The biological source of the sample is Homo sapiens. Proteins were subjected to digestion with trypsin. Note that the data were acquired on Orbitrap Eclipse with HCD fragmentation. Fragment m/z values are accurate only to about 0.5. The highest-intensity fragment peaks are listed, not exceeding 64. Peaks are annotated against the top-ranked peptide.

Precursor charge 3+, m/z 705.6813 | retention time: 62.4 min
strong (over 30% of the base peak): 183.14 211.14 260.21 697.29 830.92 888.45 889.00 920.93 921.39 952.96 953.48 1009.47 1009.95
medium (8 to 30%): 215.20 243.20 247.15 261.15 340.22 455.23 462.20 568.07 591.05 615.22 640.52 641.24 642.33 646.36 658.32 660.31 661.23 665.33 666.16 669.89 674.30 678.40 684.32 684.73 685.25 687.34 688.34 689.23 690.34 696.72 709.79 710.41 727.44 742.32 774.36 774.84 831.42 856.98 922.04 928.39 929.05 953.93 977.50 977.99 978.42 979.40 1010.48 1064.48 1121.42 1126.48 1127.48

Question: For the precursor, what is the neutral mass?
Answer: 2114.022 Da, from (m/z − 1.00728) × 3.

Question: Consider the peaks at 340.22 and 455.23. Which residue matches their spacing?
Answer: The step is 115.01; aspartate (D) has residue mass 115.03 and matches it.

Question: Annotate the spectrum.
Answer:
m/z 183.14: a(2)
m/z 211.14: b(2)
m/z 243.20: y(2)-NH3
m/z 260.21: y(2)
m/z 340.22: b(3)
m/z 455.23: b(4)
m/z 462.20: y(4)
m/z 642.33: b(11)^2
m/z 674.30: y(11)^2
m/z 687.34: y(6)-NH3
m/z 697.29: b(6)
m/z 709.79: y(12)^2
m/z 774.36: y(13)^2
m/z 830.92: y(14)^2
m/z 888.45: y(15)^2
m/z 928.39: b(16)^2
m/z 952.96: y(16)^2
m/z 979.40: y(8)
m/z 1009.95: y(17)^2

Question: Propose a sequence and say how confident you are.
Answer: PLEDIEARPDM[Oxidation]QLESDLK
ID confidence: very high, 98%

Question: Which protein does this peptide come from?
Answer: Supervillin (SVIL, O95425), residues 1249 to 1266.